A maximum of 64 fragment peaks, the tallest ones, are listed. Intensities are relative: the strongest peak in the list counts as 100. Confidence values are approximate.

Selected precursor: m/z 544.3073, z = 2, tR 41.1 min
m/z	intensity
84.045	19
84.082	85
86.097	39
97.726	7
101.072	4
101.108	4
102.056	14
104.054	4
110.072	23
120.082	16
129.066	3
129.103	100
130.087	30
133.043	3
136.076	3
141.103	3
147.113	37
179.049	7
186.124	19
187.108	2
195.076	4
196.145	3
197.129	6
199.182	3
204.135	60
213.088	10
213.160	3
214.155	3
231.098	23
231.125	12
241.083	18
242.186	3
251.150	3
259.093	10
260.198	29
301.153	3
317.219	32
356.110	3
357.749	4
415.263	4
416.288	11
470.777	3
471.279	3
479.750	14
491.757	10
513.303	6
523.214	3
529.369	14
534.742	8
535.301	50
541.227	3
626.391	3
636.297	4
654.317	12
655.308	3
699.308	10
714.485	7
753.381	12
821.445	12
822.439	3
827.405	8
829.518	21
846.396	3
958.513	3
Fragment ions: 147.113: y_1, 204.135: y_2, 317.219: y_3, 416.288: y_4, 529.369: y_5, 714.485: y_7, 357.749: y_7++, 829.518: y_8, 415.263: y_8++, 259.093: b_2, 129.103: y_1-H2O, 130.087: y_1-NH3, 186.124: y_2-H2O, 187.108: y_2-NH3, 470.777: y_9-H2O++, 241.083: b_2-H2O, 356.110: b_3-H2O, 541.227: b_5-H2O, 654.317: b_6-H2O, 753.381: b_7-H2O, 102.056: a_1, 231.098: a_2, 535.301: precursor-H2O++, 213.160: int. LV, 242.186: int. KL, 301.153: int. DGK, 84.045: imm E-H2O, 84.082: imm K-NH3, 86.097: imm L/I, 101.108: imm K, 471.279: y_9-H2O++ M+1
Suggested sequence: EEDGKLVLGK (99%)
PTMs: none
Chemical formula: C47H82N12O17
Mass error: +7.3 ppm
Matched intensity: 73%
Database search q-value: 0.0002
Species: Nematostella vectensis

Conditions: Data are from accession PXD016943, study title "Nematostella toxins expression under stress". Material from Nematostella vectensis was analysed. Sample details: material: whole polyps (3 females pooled); strain: North Carolina population; treatment: control (20 °C, normal conditions). enzyme=trypsin. Mass spectrometer Q Exactive, fragmentation HCD.